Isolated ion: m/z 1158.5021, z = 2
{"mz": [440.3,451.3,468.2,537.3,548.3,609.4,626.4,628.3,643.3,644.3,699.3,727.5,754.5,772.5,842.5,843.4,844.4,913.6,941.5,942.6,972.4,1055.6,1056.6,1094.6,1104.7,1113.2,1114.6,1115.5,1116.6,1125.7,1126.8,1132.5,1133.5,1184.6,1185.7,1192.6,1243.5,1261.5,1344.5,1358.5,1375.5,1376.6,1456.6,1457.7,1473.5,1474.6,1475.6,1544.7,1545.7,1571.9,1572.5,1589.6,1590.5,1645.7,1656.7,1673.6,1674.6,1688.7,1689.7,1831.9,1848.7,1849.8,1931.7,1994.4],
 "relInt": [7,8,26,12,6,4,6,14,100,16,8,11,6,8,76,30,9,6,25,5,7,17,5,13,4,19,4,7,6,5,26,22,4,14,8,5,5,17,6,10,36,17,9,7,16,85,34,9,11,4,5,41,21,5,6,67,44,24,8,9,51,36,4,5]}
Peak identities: y6 643.3, y13 1474.6, b4 842.5, b11 1673.6, y16 1848.7, b11 isotope 1674.6, y14 1589.6, y12 1375.5, y16 isotope 1849.8, y13 isotope 1475.6, y8 843.4, b1 468.2, b5 941.5, y15 1688.7, y10 1132.5, y14 isotope 1590.5, y12 isotope 1376.6, y11 1261.5, b6 1055.6, b9 1473.5, y6 isotope 644.3, b7 1184.6, b2 628.3, b3 727.5, y12-NH3 1358.5, b10 1544.7, y8 isotope 844.4, b9-NH3 or y13-H2O 1456.6, y15 isotope 1689.7, b7 isotope 1185.7, a3 699.3, y7 772.5, y9 972.4, a1 440.3, y10-NH3 1115.5, b11-NH3 1656.7, y6-NH3 626.4, a5 913.6, b8 1344.5, y11-H2O 1243.5, a11 1645.7, b6 isotope 1056.6, b5 isotope 942.6, y10-H2O 1114.6, y10 isotope 1133.5
Top hit: (+304.21)-YC(+57.02)VDVNEC(+57.02)EAEPC(+57.02)GPGR - 99%
PTMs: an iTRAQ 8-plex tag on the N-terminus, carbamidomethylation on C2, carbamidomethylation on C8 and carbamidomethylation on C13 | Formula: C87[13C]7H146N27[15N]O34S3 | Monoisotopic mass: 2314.9924 Da | Precursor mass error: -1.2 ppm | Intensity explained: 86% | Bond coverage: 11 of 16 | Order taken from the database: P12-R17

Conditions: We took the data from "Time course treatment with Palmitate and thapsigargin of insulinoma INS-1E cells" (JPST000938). The biological source of the sample is Rattus rattus. Sample details: material: INS-1E insulinoma cells; strain: INS-1E. Enzymatic digestion was performed using trypsin. Setup: LTQ Orbitrap Velos, CID. Low-resolution MS/MS; allow 0.5 m/z on fragment masses.